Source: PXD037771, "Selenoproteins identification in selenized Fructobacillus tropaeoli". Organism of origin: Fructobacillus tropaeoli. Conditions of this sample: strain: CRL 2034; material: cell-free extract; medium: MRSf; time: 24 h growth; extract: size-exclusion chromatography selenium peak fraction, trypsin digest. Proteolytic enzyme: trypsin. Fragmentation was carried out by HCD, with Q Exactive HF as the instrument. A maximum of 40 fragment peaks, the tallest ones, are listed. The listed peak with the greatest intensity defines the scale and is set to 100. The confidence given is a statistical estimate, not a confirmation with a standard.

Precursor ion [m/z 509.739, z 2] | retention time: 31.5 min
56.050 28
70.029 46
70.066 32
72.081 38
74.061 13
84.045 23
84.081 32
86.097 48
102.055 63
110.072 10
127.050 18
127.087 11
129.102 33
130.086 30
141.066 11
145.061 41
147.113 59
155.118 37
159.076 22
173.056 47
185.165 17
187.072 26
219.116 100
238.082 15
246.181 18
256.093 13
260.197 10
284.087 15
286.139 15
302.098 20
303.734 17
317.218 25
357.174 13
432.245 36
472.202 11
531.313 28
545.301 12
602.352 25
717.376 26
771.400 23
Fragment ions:
mz,ion
147.11,y1 +K
246.18,y2 +V
317.22,y3 +A
432.25,y4 +D
531.31,y5 +V
602.35,y6 +A
717.38,y7 +D
173.06,b2 +N[Deamidated]G
302.10,b3 +E
129.10,y1-H2O
130.09,y1-NH3
284.09,b3-H2O
145.06,a2
286.14,int(DAV)
357.17,int(AVDA)
72.08,V immonium
84.05,E-H2O immonium
84.08,K-NH3 immonium
102.06,E immonium
Peptide: N[Deamidated]GEDAVDAVK [high]
Formula: C41H67N11O19
Monoisotopic mass: 1017.4615 Da
Matched intensity: 53%
Taxon: Fructobacillus tropaeoli
Precursor neutral mass: 1017.463 Da